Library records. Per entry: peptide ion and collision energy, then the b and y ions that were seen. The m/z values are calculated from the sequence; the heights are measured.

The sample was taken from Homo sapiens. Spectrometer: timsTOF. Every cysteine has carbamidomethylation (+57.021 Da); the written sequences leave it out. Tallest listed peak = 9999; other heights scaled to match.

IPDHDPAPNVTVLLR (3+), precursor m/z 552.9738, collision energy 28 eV
401.287;4470 = y(3)
456.287;8983 = y(8)++
463.230;4160 = b(4)
479.225;5532 = b(9)++
500.355;2700 = y(4)
528.759;2035 = b(10)++
540.332;4646 = y(10)++
578.257;2610 = b(5)
579.283;2700 = b(11)++
601.403;9999 = y(5)
628.817;5400 = b(12)++
675.310;3850 = b(6)
700.472;1947 = y(6)
723.889;5488 = y(13)++
746.347;7035 = b(7)
772.415;3894 = y(14)++
814.515;2654 = y(7)
843.400;4912 = b(8)
911.567;3230 = y(8)
957.442;2654 = b(9)
1056.511;3361 = b(10)
1079.657;3230 = y(10)

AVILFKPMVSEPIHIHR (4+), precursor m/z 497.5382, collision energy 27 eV
312.178;5419 = y(2)
386.732;4343 = y(6)++
494.770;3945 = y(8)++
544.304;4143 = y(9)++
562.321;1872 = y(4)
609.824;5419 = y(10)++
658.351;4660 = y(11)++
675.405;1712 = y(5)
722.398;2868 = y(12)++
772.458;2430 = y(6)
795.932;9999 = y(13)++
901.500;3069 = y(7)
988.532;1753 = y(8)
1087.601;3147 = y(9)
1315.694;1554 = y(11)

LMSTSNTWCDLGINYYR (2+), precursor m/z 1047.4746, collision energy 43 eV
338.182;9999 = y(2)
501.246;4353 = y(3)
615.289;2776 = y(4)
634.286;5214 = b(6)
728.373;1914 = y(5)
735.334;2201 = b(7)
785.394;3874 = y(6)
898.478;6840 = y(7)
921.413;2106 = b(8)
1013.505;3110 = y(8)
1081.444;3156 = b(9)
1173.536;3779 = y(9)
1196.471;4113 = b(10)
1309.555;2201 = b(11)
1359.615;1961 = y(10)
1460.663;3493 = y(11)
1574.706;4306 = y(12)
1593.704;2201 = b(14)

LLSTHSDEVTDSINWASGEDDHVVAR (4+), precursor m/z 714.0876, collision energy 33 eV
246.156;4895 = y(2)
291.180;6835 = y(5)++
499.239;5063 = y(9)++
542.755;4599 = y(10)++
552.314;3755 = b(5)
578.273;3081 = y(11)++
581.352;1941 = y(5)
639.346;3796 = b(6)
643.299;9999 = b(12)++
671.313;6371 = y(12)++
728.334;3967 = y(13)++
754.373;4895 = b(7)
883.416;2617 = b(8)
885.906;4809 = y(16)++
940.448;5483 = y(8)
982.484;2152 = b(9)
997.470;1308 = y(9)
1084.502;1393 = y(10)
1155.539;2025 = y(11)
1198.559;1224 = b(11)
1285.591;3081 = b(12)
1304.594;1857 = b(24)++